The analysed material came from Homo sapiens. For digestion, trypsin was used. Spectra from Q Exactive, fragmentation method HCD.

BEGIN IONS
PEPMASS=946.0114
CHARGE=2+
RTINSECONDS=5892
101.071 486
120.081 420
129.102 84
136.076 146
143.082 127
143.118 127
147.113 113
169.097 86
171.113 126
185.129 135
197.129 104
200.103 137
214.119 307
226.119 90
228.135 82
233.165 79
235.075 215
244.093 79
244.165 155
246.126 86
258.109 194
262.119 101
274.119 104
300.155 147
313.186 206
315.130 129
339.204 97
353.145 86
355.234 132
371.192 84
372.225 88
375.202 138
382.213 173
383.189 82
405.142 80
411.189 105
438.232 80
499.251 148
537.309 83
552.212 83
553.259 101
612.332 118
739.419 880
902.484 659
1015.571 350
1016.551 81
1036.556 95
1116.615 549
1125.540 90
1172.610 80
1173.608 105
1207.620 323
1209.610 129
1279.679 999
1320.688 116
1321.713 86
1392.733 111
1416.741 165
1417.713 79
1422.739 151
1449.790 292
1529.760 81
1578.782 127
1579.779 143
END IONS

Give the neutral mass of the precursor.
1890.008 Da, the result of (m/z minus 1.00728) times 2.

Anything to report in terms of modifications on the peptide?
Yes, namely a heavy SILAC label on R16.

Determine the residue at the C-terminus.
Arginine, symbol R.

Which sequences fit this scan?
LAQEGIYTLYPFINSR(+6.02) 99%

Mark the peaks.
imm(Q) = 101.071; imm(F) = 120.081; imm(Y) = 136.076; int(GI-CO) = 143.118; int(GI) = 171.113; b2 = 185.129; int(AQ) = 200.103; int(IN) = 228.135; int(QE) = 258.109; int(EGI) = 300.155; b3 = 313.186; int(QEG) = 315.130; int(FIN) = 375.202; y3 = 382.213; b5 = 499.251; b6 = 612.332; y6 = 739.419; y7 = 902.484; y8 = 1015.571; y9 = 1116.615; y10 = 1279.679; y12 = 1449.790

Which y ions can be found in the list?
y3, y6, y7, y8, y9, y10 and y12.